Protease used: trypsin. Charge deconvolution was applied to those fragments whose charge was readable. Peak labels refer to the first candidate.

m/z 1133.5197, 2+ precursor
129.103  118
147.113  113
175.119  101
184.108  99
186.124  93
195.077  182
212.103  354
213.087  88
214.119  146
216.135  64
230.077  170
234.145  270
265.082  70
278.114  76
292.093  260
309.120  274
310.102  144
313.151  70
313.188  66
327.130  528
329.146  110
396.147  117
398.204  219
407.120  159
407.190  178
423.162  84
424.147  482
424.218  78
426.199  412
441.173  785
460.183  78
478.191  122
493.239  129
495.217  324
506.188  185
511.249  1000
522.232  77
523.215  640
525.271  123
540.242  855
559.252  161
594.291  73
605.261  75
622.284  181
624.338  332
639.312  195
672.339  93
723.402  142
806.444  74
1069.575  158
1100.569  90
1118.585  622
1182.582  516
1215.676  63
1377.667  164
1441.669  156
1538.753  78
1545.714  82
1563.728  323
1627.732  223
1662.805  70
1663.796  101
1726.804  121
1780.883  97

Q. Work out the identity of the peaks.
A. y1 = 147.113 | y2 = 234.145 | y3 = 424.218 | y4 = 511.249 | y5 = 624.338 | y6 = 723.402 | y10 = 1182.582 | y13 = 1441.669 | y15 = 1627.732 | y16 = 1726.804 | b2 = 212.103 | b3 = 327.130 | b4 = 441.173 | b5 = 540.242 | b6 = 639.312 | y1-H2O = 129.103 | y2-H2O = 216.135 | y3-NH3 = 407.190 | y4-H2O = 493.239 | y7-CH4SO = 806.444 | y10-CH4SO = 1118.585 | y13-CH4SO = 1377.667 | y15-CH4SO = 1563.728 | y16-CH4SO = 1662.805 | b2-NH3 = 195.077 | b3-H2O = 309.120 | b3-NH3 = 310.102 | b4-H2O = 423.162 | b4-NH3 = 424.147 | b5-H2O = 522.232 | b5-NH3 = 523.215 | b6-NH3 = 622.284 | a2 = 184.108 | internal NV-CO = 186.124 | internal PD = 213.087 | internal NV = 214.119 | internal DN = 230.077 | internal SW(kyn) = 278.114 | internal PTN = 313.151 | internal NVV = 313.188 | internal DNV = 329.146 | internal PDNV = 426.199 | internal PDNVV = 525.271 | internal PTNM(ox)V = 559.252 | internal PTNM(ox)VI = 672.339 | y16-CH4SO isotope = 1663.796

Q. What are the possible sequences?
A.
- NPDNVVGEGSDPTNM(ox)VISW(kyn)SK (good)

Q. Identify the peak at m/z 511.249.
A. The peak at m/z 511.249 is y4: the last 4 residues (SWSK), charge 1+.

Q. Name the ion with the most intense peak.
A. The peak at m/z 511.249 is y4: the last 4 residues (SWSK), charge 1+.

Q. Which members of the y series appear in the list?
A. y1, y2, y3, y4, y5, y6, y10, y13, y15 and y16.

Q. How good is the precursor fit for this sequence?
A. Error in ppm: +1.3 (calculated m/z 1133.5182).